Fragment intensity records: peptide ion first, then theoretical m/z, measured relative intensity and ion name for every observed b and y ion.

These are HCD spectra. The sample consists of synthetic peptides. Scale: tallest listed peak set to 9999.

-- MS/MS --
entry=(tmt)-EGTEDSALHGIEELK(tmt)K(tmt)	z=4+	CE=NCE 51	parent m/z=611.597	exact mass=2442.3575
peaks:
* 359.2128=2500 <b1>
* 367.2704=100 <y2^2>
* 376.2757=4099 <y1>
* 416.2343=1300 <b2>
* 423.8125=600 <y3^2>
* 488.3338=300 <y4^2>
* 517.2819=2500 <b3>
* 552.8551=500 <y5^2>
* 609.3971=200 <y6^2>
* 637.9078=1100 <y7^2>
* 646.3245=2800 <b4>
* 706.4373=300 <y8^2>
* 733.5336=300 <y2>
* 761.3515=9999 <b5>
* 846.6177=100 <y3>
* 848.3835=4699 <b6>
* 899.5273=400 <y12^2>
* 919.4206=2300 <b7>
* 975.6603=200 <y4>
* 1032.5046=700 <b8>
* 1104.7029=200 <y5>
* 1274.8083=100 <y7>

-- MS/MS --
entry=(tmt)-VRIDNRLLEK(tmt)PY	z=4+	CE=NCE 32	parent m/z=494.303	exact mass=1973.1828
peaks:
* 182.0812=196 <y1>
* 243.1735=1568 <b2^2>
* 279.1339=8627 <y2>
* 328.5364=1177 <b6^3>
* 329.2386=196 <b1>
* 357.2290=8036 <b4^2>
* 366.2311=392 <b7^3>
* 403.9258=392 <b8^3>
* 414.2505=196 <b5^2>
* 446.9400=3530 <b9^3>
* 549.3244=196 <y11^3>
* 566.0260=3921 <b10^3>
* 574.3555=588 <y7^2>
* 605.3851=392 <b8^2>
* 631.3770=9999 <y8^2>
* 636.3918=2353 <y3>
* 669.9064=2157 <b9^2>
* 688.8904=1177 <y9^2>
* 713.4507=980 <b4>
* 745.4324=1372 <y10^2>
* 765.4344=980 <y4>
* 878.5185=588 <y5>
* 991.6025=392 <y6>

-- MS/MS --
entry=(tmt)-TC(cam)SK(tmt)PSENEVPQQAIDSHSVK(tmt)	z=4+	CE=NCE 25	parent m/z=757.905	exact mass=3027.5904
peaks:
* 393.7372=3999 <y5^2>
* 562.3762=3999 <y3>
* 719.8962=1999 <y11^2>
* 746.3793=1999 <b9^2>
* 795.9135=9999 <b10^2>
* 823.0811=1999 <b18^3>
* 852.0918=1999 <b19^3>
* 1122.0725=1999 <b16^2>

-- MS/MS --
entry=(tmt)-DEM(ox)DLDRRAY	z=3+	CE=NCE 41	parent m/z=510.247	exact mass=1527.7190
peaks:
* 182.0812=2632 <y1>
* 283.1639=8598 <y4^2>
* 340.6774=526 <y5^2>
* 345.1971=7016 <b1>
* 397.2194=9296 <y6^2>
* 409.2194=1578 <y3>
* 454.7329=1053 <y7^2>
* 474.2397=9999 <b2>
* 528.2505=526 <y8^2>
* 565.3205=702 <y4>
* 736.3021=1754 <b4>
* 908.4584=702 <y7>

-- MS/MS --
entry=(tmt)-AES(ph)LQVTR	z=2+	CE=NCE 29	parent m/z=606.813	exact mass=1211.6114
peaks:
* 175.1190=7699 <y1>
* 276.1666=4899 <y2>
* 301.2073=1999 <b1>
* 375.2350=4399 <y3>
* 430.2499=3401 <b2>
* 503.2936=2600 <y4>
* 616.3777=9999 <y5>
* 783.3760=900 <y6>
* 838.3909=2900 <b5>
* 937.4594=2900 <b6>
* 1038.5070=600 <b7>

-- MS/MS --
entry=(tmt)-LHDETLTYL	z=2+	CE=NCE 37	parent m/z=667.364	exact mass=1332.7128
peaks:
* 132.1019=319 <y1>
* 295.1652=2340 <y2>
* 343.2543=1064 <b1>
* 362.6950=6806 <b4^2>
* 413.2188=9999 <b5^2>
* 469.7609=745 <b6^2>
* 480.3132=1595 <b2>
* 520.2847=425 <b7^2>
* 595.3401=2021 <b3>
* 724.3827=1915 <b4>
* 825.4304=2234 <b5>
* 938.5145=851 <b6>
* 1039.5621=319 <b7>

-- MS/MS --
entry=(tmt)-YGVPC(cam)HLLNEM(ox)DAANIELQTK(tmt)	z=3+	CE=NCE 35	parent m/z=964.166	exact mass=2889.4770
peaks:
* 376.2757=3401 <y1>
* 393.2336=1000 <b1>
* 450.2550=2500 <b2>
* 472.2365=6401 <b6^2>
* 477.3234=4099 <y2>
* 528.7786=3899 <b7^2>
* 549.3234=9999 <b3>
* 585.3206=1300 <b8^2>
* 605.3820=3300 <y3>
* 642.3420=1300 <b9^2>
* 646.3762=300 <b4>
* 706.8633=1800 <b10^2>
* 718.4661=3501 <y4>
* 806.4068=9398 <b5>
* 837.8945=1000 <b12^2>
* 847.5087=3701 <y5>
* 873.4131=400 <b13^2>
* 943.4658=2900 <b6>
* 960.5927=1500 <y6>
* 965.9531=500 <b15^2>
* 1056.5498=1800 <b7>
* 1074.6356=1500 <y7>
* 1145.6727=1300 <y8>
* 1169.6339=1000 <b8>
* 1216.7098=1200 <y9>
* 1283.6768=500 <b9>
* 1331.7368=700 <y10>
* 1412.7194=500 <b10>

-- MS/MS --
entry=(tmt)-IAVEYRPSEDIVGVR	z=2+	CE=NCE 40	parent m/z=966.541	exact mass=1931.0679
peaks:
* 175.1190=8300 <y1>
* 331.2088=1700 <y3>
* 343.2543=5898 <b1>
* 414.2914=6699 <b2>
* 430.2773=1300 <y4>
* 513.3598=3601 <b3>
* 543.3613=9999 <y5>
* 642.4024=5000 <b4>
* 645.8437=2099 <y11^2>
* 658.3882=1500 <y6>
* 695.3642=5698 <b10^2>
* 751.9062=1000 <b11^2>
* 787.4308=1000 <y7>
* 801.4404=900 <b12^2>
* 805.4657=1800 <b5>
* 829.9512=1000 <b13^2>
* 874.4629=400 <y8>
* 879.4854=1300 <b14^2>
* 961.5668=1000 <b6>
* 971.5156=4299 <y9>
* 1274.6942=900 <b9>
* 1389.7212=4099 <b10>
* 1502.8052=500 <b11>